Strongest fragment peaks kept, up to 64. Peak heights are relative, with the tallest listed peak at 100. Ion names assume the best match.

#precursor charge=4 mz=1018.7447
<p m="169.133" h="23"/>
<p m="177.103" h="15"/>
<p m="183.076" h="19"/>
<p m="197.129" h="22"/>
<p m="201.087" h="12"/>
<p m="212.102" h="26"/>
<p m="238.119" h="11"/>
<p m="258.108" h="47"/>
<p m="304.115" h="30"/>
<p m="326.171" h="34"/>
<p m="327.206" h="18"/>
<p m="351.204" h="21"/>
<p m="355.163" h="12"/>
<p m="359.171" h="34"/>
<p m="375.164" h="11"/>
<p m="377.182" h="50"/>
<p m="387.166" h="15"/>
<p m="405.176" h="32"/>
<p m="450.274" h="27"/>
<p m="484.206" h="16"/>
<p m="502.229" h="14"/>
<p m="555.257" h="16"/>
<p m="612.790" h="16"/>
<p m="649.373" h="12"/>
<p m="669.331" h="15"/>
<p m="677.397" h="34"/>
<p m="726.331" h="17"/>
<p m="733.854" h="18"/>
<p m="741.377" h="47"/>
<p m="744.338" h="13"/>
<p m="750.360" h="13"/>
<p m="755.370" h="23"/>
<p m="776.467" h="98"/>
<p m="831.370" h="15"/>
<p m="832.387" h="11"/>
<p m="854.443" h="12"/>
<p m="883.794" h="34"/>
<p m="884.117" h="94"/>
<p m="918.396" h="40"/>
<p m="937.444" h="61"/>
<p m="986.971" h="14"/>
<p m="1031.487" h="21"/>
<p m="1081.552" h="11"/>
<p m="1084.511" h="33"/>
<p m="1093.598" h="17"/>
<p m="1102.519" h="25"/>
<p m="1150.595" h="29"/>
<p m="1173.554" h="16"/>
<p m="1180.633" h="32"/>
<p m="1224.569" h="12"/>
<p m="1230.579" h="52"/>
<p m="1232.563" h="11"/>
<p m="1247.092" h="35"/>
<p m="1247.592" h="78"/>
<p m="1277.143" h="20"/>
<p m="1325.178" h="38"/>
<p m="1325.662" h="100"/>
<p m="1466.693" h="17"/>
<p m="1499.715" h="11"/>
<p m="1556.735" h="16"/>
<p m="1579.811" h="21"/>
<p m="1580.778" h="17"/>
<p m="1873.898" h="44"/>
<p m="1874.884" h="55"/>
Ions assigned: none made
Assignment: unknown
Measured neutral mass: 4070.950 Da

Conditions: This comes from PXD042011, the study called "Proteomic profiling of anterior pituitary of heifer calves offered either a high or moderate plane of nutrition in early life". Sample species: Bos taurus. The study asks how an enhanced plane of nutrition in early life affects the anterior pituitary proteome of heifer calves. Calves were fed a high or moderate plane of nutrition from 3 to 21 weeks of age. Anterior pituitary tissue was then harvested for label-free proteomics. Frozen pituitary tissue was bead-homogenised and the protein extracted, then digested with the PreOmics iST kit. Label-free LC-MS/MS used an M-Class UPLC coupled to a Q Exactive HF-X in random order. Proteins were quantified with MaxQuant. The proteins underwent trypsin digestion. Fragmented using HCD.